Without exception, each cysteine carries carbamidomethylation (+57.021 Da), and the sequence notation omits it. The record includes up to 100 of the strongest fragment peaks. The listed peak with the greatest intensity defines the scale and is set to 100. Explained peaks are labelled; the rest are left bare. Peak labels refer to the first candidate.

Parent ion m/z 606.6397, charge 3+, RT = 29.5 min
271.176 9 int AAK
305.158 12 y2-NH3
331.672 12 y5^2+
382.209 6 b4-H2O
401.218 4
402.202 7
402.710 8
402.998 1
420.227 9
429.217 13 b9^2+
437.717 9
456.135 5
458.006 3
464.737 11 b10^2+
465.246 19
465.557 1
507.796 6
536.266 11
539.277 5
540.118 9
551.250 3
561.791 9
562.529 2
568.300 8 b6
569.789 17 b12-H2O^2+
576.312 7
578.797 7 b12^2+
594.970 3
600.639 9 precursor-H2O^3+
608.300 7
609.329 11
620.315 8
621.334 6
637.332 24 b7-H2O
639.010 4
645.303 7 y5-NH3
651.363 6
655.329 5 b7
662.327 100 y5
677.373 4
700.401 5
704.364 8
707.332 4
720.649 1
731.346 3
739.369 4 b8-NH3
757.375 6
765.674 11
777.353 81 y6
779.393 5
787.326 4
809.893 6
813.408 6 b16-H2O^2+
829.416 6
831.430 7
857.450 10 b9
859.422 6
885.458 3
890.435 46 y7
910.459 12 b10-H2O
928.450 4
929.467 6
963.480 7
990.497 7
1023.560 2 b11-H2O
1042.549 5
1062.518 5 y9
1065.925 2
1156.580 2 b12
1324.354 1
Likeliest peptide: EAAKPASTTALDPNEFR (confidence 90%)
Formula: C78H124N22O28; Theoretical neutral mass: 1816.8955 Da; Precursor mass error: +1.0 ppm; Bond coverage: 7 of 16; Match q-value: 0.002; From protein: FAD-binding FR-type domain-containing protein (CHLRE_11g481126v5, A0A2K3D8R9); Location: 42-58; Precursor neutral mass: 1816.897 Da; Order taken from the database: E1-A6, P13-R17

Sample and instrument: Digestion was done with trypsin. The mass spectrometer was Q Exactive.